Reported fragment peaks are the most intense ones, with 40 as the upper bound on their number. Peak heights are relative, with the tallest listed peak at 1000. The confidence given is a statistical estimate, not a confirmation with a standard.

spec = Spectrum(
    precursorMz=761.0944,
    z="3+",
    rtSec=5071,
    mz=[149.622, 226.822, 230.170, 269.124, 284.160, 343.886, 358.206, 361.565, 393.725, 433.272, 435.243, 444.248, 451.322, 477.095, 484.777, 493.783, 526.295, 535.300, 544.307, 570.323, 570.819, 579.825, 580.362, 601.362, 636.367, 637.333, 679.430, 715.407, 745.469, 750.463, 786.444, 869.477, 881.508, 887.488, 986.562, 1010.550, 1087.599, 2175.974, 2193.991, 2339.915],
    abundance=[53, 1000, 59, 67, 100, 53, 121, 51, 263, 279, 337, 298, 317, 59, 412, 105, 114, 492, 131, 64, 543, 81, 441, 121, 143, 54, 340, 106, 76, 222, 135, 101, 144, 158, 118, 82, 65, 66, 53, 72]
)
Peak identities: y1 = 451.322, y2 = 580.362, y3 = 679.430, y4 = 750.463, y5 = 881.508, y6 = 1010.550, b1 = 433.272, b3 = 601.362, b4 = 715.407, b5 = 786.444, b6 = 887.488, b7 = 986.562, b8 = 1087.599, b6-H2O = 869.477
Proposed sequence: [TMTpro]-QPANATVTAIEMAVEK[TMTpro] (99%)
Chemical formula: C87[13C]14H171N21[15N]4O31S
Mass error: -1.4 ppm
Matched intensity: 35%
Observed mass: 2280.261 Da
Order not fixed by the main ion series: P2-A3, A9-I10

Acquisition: Proteins were proteolysed with trypsin. Instrument used: Orbitrap Fusion Lumos.